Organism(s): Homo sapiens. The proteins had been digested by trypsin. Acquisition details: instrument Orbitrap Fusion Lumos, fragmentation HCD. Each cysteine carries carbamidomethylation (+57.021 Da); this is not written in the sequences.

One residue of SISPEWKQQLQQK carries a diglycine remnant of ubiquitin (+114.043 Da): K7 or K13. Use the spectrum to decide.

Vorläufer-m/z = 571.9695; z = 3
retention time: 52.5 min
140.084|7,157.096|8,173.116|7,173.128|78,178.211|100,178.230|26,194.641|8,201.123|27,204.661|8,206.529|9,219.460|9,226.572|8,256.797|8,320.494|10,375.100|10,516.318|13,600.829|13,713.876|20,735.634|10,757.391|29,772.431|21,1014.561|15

Ion(s) y4 at 516.318 and y6 at 772.431: match for K7, no match for K13. K7 carries the modification: SISPEWK[GG]QQLQQK.

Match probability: 0.99
Fragment assignments:
| m/z | ion |
|---|---|
| 173.128 | a2 |
| 201.123 | b2 |
| 516.318 | y4 |
| 600.829 | y8(2+) |
| 713.876 | y10(2+) |
| 757.391 | y11(2+) |
| 772.431 | y6 |
| 1014.561 | y7 |